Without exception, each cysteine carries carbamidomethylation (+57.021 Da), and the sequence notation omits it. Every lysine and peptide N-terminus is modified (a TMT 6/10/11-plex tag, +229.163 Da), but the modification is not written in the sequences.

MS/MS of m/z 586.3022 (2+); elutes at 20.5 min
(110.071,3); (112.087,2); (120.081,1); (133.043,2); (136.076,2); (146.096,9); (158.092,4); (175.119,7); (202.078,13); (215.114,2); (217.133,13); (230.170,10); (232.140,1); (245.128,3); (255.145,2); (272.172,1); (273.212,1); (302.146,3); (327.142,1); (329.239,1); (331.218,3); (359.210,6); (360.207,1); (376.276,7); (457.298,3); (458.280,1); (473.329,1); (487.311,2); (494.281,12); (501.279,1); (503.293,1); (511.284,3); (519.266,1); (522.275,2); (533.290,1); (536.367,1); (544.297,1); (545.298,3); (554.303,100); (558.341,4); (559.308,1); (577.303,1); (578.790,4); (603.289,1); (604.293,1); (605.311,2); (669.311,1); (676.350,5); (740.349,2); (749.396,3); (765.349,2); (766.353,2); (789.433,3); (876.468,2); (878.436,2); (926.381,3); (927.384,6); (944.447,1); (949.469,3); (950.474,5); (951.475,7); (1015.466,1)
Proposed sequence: EYM[Oxidation]ALSGR [very strong]
Mods: oxidation on M3
Precursor error: -0.6 ppm
Explained intensity: 59%
Backbone bonds with an ion: 6 of 7
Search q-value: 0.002
What each peak is:
- immonium R-17, 112.087
- immonium Y, 136.076
- y1-17, 158.092
- y1, 175.119
- y2-17, 215.114
- whole tag, 230.170
- y2, 232.140
- y3-17, 302.146
- a1, 331.218
- b1, 359.210
- a2, 494.281
- y5, 503.293
- b2, 522.275
- parent-64^2+, 554.303
- parent-18^2+, 577.303
- b3-64, 605.311
- b3, 669.311
- b4-64, 676.350
- b4, 740.349
- y7-64, 749.396
- b5-64, 789.433
- b6-64, 876.468

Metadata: Sample: Chryseobacterium sp. P567. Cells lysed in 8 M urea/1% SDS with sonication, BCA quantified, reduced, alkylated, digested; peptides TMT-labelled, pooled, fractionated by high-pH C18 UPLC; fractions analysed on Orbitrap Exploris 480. Experimental condition: strain: WX1; material: cells; time: 24 h; medium: doxycycline degradation medium. Proteins were cut into peptides with trypsin. MS/MS on Orbitrap Exploris 480, fragmentation by HCD.